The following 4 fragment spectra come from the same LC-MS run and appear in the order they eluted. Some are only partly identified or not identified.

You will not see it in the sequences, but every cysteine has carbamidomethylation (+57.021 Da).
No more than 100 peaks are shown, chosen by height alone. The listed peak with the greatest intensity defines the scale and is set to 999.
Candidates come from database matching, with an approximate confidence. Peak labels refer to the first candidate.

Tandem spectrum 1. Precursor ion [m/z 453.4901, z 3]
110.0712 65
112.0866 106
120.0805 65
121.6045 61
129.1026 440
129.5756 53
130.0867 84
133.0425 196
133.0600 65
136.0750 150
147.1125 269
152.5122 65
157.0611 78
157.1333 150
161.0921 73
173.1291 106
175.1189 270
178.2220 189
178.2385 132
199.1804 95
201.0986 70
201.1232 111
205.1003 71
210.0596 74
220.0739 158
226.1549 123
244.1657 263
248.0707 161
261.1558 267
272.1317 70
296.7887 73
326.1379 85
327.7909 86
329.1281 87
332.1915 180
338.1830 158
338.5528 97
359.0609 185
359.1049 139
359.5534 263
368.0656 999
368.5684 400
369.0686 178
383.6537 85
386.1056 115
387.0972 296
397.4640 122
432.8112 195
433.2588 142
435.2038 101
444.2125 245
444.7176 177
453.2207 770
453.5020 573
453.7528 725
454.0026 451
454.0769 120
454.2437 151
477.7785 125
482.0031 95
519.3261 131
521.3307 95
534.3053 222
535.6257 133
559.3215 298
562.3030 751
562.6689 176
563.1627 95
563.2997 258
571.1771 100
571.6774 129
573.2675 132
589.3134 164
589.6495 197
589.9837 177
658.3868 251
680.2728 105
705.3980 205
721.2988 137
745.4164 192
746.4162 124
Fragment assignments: no ion series assigned
Ranked matches: unidentified

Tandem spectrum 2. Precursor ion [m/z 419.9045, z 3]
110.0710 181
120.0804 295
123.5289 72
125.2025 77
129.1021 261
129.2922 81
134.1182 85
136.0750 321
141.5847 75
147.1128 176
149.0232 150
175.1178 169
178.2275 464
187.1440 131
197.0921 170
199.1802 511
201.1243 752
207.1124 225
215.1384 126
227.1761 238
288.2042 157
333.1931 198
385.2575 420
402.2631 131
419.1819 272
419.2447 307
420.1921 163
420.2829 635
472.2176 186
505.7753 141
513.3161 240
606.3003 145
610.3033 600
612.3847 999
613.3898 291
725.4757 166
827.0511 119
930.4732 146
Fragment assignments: no ion series assigned
Ranked matches: unidentified

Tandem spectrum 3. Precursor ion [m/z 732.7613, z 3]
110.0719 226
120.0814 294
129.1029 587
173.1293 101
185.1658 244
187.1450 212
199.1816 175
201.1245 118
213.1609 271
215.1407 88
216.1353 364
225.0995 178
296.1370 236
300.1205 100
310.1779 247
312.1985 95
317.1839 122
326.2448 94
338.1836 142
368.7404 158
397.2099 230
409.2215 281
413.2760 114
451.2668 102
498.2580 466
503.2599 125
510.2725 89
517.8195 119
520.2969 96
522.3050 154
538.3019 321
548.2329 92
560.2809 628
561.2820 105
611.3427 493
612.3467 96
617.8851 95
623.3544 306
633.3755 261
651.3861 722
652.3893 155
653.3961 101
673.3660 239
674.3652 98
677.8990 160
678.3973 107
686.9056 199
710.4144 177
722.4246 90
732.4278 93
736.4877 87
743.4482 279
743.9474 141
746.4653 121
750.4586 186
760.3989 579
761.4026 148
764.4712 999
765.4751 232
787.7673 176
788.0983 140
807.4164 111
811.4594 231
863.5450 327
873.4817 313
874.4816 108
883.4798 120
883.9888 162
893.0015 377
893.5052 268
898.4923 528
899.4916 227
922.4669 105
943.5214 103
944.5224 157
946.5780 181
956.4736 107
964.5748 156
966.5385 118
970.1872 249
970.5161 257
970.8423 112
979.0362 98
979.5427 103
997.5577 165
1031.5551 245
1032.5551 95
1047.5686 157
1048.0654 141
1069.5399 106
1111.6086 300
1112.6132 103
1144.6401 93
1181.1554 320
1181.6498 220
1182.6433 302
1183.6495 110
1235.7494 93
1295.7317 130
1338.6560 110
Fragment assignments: no ion series assigned
Ranked matches: no peptide assigned

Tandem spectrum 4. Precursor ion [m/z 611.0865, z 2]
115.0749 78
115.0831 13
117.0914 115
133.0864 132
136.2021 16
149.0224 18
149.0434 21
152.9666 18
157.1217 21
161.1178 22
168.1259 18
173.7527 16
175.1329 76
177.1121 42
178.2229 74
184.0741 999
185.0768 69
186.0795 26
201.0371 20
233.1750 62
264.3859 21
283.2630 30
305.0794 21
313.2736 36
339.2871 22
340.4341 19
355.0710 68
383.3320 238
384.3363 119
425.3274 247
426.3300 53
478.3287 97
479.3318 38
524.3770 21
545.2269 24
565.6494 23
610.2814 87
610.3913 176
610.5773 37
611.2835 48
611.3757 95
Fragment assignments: no ion series assigned
Ranked matches: not identified

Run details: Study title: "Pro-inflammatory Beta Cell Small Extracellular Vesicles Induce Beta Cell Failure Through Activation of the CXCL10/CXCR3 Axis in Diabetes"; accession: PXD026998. The sample was taken from Mus musculus. Sample conditions: strain: MIN6; material: small extracellular vesicles from beta cells. The proteins had been digested by trypsin. Spectra were acquired by HCD fragmentation; the instrument was Orbitrap Fusion Lumos.